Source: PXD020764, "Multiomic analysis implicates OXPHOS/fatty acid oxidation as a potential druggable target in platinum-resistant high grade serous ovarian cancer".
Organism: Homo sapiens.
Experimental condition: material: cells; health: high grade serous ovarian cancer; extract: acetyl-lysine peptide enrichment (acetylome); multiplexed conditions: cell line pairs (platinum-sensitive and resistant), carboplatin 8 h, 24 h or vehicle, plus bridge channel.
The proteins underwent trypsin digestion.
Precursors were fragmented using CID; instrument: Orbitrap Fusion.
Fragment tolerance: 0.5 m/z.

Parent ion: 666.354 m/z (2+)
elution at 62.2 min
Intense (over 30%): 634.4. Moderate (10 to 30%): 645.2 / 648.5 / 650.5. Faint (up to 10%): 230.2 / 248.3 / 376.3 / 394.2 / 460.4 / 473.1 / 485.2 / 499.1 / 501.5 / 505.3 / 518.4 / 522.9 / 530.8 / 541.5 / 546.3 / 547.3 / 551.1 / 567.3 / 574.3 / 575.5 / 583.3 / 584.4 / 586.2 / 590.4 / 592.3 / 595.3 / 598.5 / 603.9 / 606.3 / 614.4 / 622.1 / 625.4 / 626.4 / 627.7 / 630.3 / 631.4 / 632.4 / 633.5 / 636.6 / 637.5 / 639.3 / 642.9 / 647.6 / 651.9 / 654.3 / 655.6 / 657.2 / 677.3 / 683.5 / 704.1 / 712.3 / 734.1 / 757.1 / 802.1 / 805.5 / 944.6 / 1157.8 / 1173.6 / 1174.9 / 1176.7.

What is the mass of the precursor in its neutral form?
The value is 1330.693 Da, the product of (m/z − 1.00728) and 2.

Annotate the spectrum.
ion	m/z
y5-H2O	634.4
precursor-H2O^2	657.2

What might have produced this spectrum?
- [+229.1629]-GVFM[+15.9949]YISNR (confidence 85%)

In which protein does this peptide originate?
Procollagen-lysine,2-oxoglutarate 5-dioxygenase 2 (PLOD2, O00469), residues 501 to 509.